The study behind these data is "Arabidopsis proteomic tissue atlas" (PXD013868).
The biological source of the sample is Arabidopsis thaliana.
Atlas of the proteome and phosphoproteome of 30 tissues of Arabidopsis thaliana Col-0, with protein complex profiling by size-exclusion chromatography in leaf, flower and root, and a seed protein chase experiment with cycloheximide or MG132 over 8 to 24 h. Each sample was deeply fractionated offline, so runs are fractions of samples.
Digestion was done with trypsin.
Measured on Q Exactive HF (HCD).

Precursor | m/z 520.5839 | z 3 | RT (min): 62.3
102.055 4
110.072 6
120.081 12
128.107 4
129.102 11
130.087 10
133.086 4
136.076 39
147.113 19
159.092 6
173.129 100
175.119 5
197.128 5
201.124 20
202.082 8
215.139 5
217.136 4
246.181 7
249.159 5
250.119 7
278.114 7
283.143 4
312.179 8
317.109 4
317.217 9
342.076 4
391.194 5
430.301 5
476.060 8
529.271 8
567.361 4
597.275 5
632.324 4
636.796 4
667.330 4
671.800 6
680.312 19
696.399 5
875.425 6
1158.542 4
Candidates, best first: {"SLSNDW[Dioxidation]EEHLAVK": 0.85}
Modified residues: dioxidation on W6
Molecular formula: C67H102N18O25
Calculated monoisotopic mass: 1558.7264 Da
Error: +2.3 ppm
Bonds covered: 9 of 12
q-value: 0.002
Neutral mass: 1558.730 Da
Order not fixed by the main ion series: S1-L2, D5-E7
Peak labels:
102.055 4 imm E
110.072 6 imm H
120.081 12 ?
128.107 4 ?
129.102 11 y1-H2O
130.087 10 y1-NH3
133.086 4 ?
136.076 39 ?
147.113 19 y1
159.092 6 imm W
173.129 100 a2
175.119 5 ?
197.128 5 ?
201.124 20 b2
202.082 8 int(SN)
215.139 5 ?
217.136 4 ?
246.181 7 y2
249.159 5 ?
250.119 7 ?
278.114 7 ?
283.143 4 ?
312.179 8 ?
317.109 4 int(SND)
317.217 9 y3
342.076 4 ?
391.194 5 ?
430.301 5 y4
476.060 8 ?
529.271 8 ?
567.361 4 y5
597.275 5 ?
632.324 4 ?
636.796 4 y10++
667.330 4 ?
671.800 6 y11-NH3++
680.312 19 y11++
696.399 5 y6
875.425 6 ?
1158.542 4 y9